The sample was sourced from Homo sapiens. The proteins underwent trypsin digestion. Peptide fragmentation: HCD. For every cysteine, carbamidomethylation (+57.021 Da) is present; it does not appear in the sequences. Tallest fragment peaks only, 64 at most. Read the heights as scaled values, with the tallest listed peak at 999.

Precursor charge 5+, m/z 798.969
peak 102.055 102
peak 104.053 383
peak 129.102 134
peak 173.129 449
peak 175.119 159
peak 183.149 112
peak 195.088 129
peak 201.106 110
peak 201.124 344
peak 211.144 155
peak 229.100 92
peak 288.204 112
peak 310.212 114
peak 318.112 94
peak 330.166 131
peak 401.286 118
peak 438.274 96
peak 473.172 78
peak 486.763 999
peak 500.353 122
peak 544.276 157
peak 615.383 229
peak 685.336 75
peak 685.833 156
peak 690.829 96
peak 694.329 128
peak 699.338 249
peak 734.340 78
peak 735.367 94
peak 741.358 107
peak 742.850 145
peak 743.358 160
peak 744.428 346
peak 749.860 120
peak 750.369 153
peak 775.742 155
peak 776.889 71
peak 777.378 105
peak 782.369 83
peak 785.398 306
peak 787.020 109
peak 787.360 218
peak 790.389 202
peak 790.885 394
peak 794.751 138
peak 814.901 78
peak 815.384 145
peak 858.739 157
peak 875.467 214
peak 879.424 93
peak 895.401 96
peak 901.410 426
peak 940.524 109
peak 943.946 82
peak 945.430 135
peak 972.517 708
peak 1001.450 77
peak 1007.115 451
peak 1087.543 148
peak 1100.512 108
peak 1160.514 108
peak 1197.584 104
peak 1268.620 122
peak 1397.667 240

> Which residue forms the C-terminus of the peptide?
The residue is arginine (R).

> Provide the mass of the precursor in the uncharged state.
Applying (m/z − 1.00728) × 5 yields 3989.809 Da.

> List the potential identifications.
LIIREEADGNKMEEEEGAKGEDEEMADPMEDVIIR (99%)

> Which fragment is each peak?
ion	m/z
y1	175.119
y2	288.204
y3	401.286
y4	500.353
y5	615.383
y6	744.428
y7	875.467
y8	972.517
y8^2	486.763
y9	1087.543
y9^2	544.276
b8	940.524
b14^2	814.901
b15^2	879.424
b16^2	943.946
b22^3	815.384
b24^3	901.410
b27^3	1007.115
int. PM-CO	201.106
int. PM	229.100
int. MAD	318.112
int. DPME	473.172
E immonium	102.055
M immonium	104.053

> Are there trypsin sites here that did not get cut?
Count: 3. Location: after R4, K11 and K19.

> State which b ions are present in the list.
b8, b14, b15, b16, b22, b24 and b27.

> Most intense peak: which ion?
Peak m/z 486.763 -> y8^2: the last 8 residues (PMEDVIIR), charge 2+.

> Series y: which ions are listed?
y1, y2, y3, y4, y5, y6, y7, y8 and y9.